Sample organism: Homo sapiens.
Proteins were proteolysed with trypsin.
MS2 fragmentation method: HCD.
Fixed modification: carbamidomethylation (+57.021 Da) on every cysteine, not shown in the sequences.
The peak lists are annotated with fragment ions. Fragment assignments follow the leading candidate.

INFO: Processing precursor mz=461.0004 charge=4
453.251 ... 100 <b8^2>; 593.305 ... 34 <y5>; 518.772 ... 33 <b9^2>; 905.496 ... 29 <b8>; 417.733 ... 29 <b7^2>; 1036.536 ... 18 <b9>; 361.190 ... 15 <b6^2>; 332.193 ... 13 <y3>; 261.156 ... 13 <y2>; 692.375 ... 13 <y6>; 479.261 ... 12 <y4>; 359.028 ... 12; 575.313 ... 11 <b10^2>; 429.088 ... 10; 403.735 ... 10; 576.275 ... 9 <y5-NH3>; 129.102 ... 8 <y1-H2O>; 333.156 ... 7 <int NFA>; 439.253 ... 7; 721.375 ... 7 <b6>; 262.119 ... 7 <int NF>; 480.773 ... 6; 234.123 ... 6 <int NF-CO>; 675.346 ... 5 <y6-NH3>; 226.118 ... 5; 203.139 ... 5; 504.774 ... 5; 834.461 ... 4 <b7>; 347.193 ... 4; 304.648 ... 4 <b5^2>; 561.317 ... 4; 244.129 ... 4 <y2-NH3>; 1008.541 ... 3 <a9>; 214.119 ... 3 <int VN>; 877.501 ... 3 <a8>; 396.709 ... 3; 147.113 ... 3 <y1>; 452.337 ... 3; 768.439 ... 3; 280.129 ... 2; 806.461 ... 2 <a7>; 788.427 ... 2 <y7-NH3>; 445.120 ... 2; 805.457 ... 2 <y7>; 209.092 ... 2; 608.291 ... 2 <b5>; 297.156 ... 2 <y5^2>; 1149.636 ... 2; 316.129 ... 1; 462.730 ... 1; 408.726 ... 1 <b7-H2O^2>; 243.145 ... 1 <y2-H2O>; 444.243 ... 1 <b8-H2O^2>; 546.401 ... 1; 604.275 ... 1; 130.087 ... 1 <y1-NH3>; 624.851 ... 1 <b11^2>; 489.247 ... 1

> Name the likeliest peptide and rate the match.
HGRQELLAMLVNFANK
Assignment confidence: high, 99%
Could also be: n/a